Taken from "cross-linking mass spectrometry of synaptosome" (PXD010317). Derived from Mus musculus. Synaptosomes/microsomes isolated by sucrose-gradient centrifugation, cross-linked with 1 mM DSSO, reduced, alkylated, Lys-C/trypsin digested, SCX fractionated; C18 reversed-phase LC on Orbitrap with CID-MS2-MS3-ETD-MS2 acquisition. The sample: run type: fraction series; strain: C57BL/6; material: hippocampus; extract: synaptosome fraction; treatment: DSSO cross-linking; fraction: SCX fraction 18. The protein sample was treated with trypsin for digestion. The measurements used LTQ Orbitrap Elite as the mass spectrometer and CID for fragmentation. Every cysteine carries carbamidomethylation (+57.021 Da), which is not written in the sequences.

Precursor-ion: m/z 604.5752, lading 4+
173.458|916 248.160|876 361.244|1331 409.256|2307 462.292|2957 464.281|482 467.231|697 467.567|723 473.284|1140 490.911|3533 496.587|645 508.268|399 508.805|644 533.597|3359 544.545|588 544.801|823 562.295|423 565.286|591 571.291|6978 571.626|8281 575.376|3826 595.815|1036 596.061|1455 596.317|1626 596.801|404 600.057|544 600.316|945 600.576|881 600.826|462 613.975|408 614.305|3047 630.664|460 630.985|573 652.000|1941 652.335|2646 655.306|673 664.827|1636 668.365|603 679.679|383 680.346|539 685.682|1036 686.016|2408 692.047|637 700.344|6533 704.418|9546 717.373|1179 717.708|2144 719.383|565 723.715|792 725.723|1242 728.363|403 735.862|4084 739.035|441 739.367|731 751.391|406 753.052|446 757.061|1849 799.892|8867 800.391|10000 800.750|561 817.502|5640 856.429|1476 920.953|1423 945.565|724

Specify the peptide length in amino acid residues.
It has 21 residues.

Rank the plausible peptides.
KQDLQDERDSLAAQLEITLTK
Certainty: firm

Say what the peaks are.
mz,ion
248.16,y_2
361.24,y_3
462.29,y_4
575.38,y_5
704.42,y_6
817.50,y_7
409.26,y_7^2
945.57,y_8
473.28,y_8^2
508.81,y_9^2
728.36,b_6
664.83,b_11^2
700.34,b_12^2
467.23,b_12^3
735.86,b_13^2
490.91,b_13^3
799.89,b_14^2
533.60,b_14^3
856.43,b_15^2
571.29,b_15^3
920.95,b_16^2
614.31,b_16^3
652.00,b_17^3
685.68,b_18^3
757.06,b_20^3
464.28,y_8-18^2
600.32,parent-17^4
467.57,b_12^3 isotope
571.63,b_15^3 isotope
652.34,b_17^3 isotope
686.02,b_18^3 isotope
800.39,b_14^2 isotope

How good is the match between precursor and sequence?
The calculated m/z is 604.5736, so the error is +2.7 ppm.